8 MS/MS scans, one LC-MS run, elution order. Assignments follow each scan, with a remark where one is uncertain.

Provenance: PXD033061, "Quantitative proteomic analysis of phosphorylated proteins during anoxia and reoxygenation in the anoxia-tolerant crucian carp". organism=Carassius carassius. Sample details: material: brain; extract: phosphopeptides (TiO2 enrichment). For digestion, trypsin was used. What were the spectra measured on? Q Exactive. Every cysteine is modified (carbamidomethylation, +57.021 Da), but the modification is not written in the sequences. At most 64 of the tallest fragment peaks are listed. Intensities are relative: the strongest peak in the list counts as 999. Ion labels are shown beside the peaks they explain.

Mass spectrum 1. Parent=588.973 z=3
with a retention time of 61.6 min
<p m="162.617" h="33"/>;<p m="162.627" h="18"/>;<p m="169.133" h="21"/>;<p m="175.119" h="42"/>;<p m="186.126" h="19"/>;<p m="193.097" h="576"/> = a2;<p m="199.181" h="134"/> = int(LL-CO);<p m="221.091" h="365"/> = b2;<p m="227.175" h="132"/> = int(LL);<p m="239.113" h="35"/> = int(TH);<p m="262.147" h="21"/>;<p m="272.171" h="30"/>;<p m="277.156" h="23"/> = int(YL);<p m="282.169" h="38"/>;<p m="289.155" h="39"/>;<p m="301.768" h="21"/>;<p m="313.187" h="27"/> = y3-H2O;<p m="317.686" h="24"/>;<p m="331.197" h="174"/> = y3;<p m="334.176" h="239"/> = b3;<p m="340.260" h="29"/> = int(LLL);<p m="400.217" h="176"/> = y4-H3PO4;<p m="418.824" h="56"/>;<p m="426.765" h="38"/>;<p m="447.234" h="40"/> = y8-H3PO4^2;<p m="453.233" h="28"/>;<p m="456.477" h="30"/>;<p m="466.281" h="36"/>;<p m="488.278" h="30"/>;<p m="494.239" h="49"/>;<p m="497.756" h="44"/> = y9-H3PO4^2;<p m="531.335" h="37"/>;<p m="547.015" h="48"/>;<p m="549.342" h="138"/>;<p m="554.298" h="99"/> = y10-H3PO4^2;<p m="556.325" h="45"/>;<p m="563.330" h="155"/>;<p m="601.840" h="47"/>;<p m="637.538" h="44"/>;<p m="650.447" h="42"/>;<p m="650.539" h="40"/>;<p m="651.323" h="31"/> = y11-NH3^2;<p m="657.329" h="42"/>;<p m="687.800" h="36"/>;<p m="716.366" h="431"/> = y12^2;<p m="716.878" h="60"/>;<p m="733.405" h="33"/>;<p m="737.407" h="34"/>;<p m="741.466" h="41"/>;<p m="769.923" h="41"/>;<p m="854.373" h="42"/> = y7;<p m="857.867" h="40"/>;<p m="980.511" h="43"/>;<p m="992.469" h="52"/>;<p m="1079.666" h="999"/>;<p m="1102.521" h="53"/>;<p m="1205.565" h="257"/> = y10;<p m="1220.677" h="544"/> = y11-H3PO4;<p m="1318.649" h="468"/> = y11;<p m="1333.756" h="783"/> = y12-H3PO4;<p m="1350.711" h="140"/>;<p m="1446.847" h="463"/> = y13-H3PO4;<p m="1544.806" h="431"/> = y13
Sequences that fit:
* GYLLLLTHNNKS[+79.9663]PSK 0.98
Backbone bonds with an ion: 6 of 14
Protein: Vacuolar protein sorting-associated protein 11 homolog (LOC113074651, A0A6P6N4K4)
Neutral mass: 1763.897 Da

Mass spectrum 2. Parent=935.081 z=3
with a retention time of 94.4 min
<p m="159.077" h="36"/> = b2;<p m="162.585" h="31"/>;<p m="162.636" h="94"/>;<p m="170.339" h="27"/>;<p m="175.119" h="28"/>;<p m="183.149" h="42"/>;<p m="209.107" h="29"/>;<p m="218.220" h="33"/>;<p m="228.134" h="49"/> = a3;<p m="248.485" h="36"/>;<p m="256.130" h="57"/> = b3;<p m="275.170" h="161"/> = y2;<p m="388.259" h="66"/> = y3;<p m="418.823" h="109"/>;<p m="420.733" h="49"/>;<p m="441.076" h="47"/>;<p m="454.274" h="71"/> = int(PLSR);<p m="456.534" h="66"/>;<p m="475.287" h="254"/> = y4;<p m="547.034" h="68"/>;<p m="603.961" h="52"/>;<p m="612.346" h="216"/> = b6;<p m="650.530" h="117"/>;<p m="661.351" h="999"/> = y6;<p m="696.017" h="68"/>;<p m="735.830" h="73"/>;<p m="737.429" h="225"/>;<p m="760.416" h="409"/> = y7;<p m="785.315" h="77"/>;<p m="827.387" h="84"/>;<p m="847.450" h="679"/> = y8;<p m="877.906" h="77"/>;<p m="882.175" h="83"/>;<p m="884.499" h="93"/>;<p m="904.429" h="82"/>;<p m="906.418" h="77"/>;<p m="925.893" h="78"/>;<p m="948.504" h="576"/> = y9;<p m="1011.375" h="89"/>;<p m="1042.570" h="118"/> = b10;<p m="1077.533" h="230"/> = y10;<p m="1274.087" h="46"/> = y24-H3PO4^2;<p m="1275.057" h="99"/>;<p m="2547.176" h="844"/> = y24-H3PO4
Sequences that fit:
* SAPLSRPSVFGDDS[+79.9663]DDETSVGESLQK 0.85
Backbone bonds with an ion: 12 of 25
Protein: Nuclear speckle splicing regulatory protein 1 (nsrp1, A0A6P6IUU6)
Neutral mass: 2802.221 Da

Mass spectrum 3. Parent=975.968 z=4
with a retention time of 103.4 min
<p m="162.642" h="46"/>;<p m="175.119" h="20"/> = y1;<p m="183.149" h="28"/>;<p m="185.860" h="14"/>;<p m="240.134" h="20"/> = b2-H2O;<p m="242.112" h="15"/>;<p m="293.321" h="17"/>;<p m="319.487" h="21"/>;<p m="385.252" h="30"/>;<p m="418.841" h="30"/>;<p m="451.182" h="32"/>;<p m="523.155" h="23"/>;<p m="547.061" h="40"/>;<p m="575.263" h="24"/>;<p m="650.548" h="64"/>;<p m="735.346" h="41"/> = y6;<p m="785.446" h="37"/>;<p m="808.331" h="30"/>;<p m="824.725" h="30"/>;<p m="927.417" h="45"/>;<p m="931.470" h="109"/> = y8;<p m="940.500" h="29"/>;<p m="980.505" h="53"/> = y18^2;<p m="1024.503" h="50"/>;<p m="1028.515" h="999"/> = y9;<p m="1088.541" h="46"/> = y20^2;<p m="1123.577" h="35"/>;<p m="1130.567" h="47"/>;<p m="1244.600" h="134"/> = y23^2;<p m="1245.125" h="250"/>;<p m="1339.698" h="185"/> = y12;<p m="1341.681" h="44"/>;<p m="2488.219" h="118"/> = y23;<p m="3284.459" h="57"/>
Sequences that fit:
* EKSLEKMELASS[+79.9663]PSQESPADIHSPLTPPVTADLCR 0.40
* EKS[+79.9663]LEKMELASSPSQESPADIHSPLTPPVTADLCR 0.10
* EKSLEKMELAS[+79.9663]SPSQESPADIHSPLTPPVTADLCR 0.05
Same sequence; the site is what is uncertain.
Neutral mass: 3899.843 Da

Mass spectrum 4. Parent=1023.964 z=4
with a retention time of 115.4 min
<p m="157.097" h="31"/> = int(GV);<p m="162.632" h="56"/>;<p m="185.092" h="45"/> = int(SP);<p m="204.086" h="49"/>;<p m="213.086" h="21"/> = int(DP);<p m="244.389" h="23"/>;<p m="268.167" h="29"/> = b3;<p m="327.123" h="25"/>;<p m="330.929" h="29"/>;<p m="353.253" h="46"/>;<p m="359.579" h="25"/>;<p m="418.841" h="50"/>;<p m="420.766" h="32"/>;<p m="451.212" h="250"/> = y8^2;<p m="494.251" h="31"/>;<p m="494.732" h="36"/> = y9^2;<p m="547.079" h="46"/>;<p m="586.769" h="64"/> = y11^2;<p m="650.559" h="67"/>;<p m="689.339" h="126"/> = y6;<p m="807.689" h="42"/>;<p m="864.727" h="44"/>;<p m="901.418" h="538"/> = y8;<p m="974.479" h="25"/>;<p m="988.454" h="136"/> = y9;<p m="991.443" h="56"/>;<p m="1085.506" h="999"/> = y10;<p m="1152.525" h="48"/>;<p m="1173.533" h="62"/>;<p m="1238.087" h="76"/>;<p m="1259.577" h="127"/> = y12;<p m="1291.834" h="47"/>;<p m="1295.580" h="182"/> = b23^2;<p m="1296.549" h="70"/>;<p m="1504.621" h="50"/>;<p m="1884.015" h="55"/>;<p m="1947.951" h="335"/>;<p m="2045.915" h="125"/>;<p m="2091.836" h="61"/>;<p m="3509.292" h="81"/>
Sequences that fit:
* LGPLYS[+79.9663]SFQEGTDVYHHHAGVVDPFSSPSPDCSPGLR 0.20
* LGPLYSS[+79.9663]FQEGTDVYHHHAGVVDPFSSPSPDCSPGLR 0.20
* LGPLYSSFQEGT[+79.9663]DVYHHHAGVVDPFSSPSPDCSPGLR 0.10
* LGPLY[+79.9663]SSFQEGTDVYHHHAGVVDPFSSPSPDCSPGLR 0.05
Same sequence; the site is what is uncertain.
Neutral mass: 4091.827 Da

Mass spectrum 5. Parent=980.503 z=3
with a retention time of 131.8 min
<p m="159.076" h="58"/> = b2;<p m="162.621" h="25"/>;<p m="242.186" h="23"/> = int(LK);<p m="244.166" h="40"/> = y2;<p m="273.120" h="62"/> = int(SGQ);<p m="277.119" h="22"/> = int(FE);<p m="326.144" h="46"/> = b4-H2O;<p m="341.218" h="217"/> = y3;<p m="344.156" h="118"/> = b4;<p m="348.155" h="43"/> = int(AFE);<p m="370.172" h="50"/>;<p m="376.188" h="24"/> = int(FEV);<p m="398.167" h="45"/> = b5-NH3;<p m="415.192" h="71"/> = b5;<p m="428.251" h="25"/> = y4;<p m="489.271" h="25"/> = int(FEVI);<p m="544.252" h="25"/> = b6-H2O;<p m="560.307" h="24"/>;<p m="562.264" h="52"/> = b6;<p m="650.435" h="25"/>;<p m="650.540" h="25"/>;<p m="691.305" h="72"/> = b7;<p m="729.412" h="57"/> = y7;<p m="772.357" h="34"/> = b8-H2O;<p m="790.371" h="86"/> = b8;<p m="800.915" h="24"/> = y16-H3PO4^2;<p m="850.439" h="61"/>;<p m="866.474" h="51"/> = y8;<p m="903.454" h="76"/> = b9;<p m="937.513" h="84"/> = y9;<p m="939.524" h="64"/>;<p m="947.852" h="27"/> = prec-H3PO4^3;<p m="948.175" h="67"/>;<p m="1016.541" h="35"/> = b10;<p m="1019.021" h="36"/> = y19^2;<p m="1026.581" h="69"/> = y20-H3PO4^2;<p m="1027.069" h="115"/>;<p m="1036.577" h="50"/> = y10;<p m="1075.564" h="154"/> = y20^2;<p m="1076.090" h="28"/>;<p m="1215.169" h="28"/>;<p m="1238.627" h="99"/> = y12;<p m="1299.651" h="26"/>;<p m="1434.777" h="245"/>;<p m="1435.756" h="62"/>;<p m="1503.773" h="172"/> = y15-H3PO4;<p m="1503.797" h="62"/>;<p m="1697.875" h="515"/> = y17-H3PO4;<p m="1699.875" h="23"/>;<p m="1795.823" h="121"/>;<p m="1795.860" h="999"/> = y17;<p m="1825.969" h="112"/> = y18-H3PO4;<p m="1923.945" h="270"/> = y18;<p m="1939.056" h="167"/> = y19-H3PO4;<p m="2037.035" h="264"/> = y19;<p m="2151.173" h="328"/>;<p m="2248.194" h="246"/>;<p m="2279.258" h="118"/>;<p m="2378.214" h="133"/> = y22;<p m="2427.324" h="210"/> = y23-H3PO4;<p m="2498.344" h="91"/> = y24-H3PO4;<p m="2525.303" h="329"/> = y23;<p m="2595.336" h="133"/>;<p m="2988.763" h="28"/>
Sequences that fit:
* ASGQAFEVILKPPS[+79.9663]PVSDVAHSITSPPK 0.99
Backbone bonds with an ion: 17 of 27
Neutral mass: 2938.487 Da

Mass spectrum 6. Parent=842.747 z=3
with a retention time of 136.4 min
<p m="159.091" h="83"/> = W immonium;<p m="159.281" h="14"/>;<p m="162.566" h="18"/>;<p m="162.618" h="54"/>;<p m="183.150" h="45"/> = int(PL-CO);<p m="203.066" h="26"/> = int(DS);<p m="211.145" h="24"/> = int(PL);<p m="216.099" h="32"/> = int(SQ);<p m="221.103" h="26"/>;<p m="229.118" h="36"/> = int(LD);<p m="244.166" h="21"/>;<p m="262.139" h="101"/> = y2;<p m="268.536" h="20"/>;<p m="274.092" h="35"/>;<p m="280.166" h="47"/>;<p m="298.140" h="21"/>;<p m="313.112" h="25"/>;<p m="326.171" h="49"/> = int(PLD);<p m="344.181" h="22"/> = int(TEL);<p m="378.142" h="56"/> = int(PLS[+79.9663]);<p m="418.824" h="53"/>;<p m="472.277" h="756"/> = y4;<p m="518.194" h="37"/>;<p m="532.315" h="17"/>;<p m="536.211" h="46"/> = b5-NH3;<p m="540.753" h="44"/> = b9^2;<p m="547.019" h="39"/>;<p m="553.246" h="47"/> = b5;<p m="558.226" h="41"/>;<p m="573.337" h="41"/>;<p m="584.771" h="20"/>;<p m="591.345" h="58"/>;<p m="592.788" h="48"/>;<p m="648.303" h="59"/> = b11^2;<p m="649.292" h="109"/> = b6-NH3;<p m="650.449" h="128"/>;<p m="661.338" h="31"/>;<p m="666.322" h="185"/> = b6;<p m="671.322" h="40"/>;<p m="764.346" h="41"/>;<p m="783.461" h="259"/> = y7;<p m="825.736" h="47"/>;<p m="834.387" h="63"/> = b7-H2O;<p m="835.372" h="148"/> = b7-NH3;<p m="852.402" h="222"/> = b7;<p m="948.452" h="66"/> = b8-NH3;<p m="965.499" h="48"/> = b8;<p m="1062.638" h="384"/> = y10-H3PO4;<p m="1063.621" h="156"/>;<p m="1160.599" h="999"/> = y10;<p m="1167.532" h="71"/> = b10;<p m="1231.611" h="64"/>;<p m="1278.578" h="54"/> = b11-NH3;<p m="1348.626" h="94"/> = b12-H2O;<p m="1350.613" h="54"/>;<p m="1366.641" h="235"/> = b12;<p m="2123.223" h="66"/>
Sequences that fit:
* QHGTELWLDSQAPLS[+79.9663]PTLPLDK 0.99
Backbone bonds with an ion: 11 of 21
Protein: ADP-ribosylation factor GTPase-activating protein 3 (arfgap3, A0A6P6K177)
Neutral mass: 2525.219 Da

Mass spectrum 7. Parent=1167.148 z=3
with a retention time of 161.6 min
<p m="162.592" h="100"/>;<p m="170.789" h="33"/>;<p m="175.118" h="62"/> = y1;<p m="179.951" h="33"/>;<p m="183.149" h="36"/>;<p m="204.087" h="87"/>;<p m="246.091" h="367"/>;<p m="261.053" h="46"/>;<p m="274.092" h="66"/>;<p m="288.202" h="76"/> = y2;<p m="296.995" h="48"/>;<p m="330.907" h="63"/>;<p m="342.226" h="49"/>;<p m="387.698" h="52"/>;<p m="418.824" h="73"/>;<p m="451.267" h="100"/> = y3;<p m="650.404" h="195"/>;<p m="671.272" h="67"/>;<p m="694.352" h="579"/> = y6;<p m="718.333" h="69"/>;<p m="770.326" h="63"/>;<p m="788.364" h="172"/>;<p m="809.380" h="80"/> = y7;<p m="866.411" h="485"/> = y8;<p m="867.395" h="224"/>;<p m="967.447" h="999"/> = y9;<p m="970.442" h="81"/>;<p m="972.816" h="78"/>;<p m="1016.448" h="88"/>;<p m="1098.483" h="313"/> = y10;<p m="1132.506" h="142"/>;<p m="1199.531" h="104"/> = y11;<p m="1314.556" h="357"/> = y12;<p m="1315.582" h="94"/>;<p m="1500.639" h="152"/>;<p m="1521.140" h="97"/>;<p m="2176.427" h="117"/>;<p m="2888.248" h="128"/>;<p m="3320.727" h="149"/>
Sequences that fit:
* LNVP[+15.9949]ET[+79.9663]M[+15.9949]TEVLDVSDEEGDDTMTGDGGEYLR 0.50
* LNVPET[+79.9663]M[+15.9949]TEVLDVSDEEGDDTM[+15.9949]TGDGGEYLR 0.10
* LNVPETM[+15.9949]T[+79.9663]EVLDVSDEEGDDTM[+15.9949]TGDGGEYLR 0.10
* LNVPETM[+15.9949]TEVLDVSDEEGDDT[+79.9663]M[+15.9949]TGDGGEYLR 0.10
Same sequence; the site is what is uncertain.
Neutral mass: 3498.422 Da

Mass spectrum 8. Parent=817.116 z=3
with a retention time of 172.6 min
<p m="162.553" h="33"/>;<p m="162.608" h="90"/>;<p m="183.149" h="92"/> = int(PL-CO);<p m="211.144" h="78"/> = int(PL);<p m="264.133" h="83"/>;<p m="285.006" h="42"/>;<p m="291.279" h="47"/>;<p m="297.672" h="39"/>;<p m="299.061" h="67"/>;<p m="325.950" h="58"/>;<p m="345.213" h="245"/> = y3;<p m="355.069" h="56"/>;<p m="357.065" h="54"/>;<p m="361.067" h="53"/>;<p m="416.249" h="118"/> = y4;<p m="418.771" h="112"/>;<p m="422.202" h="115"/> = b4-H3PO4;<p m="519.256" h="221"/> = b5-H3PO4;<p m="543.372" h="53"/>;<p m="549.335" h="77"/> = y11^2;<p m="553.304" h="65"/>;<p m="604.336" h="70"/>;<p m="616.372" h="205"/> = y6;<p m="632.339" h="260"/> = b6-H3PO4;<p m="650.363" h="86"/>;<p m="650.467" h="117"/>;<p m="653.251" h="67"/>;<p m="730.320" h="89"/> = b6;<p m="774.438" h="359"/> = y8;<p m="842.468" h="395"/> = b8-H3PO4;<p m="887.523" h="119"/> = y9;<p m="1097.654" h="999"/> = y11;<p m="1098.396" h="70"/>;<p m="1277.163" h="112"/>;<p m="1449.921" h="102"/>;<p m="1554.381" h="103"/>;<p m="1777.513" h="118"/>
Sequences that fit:
* [-17.0265]-QLQS[+79.9663]PLPLPTTLPLLSASIAPTK 0.85
Backbone bonds with an ion: 7 of 22
Neutral mass: 2448.326 Da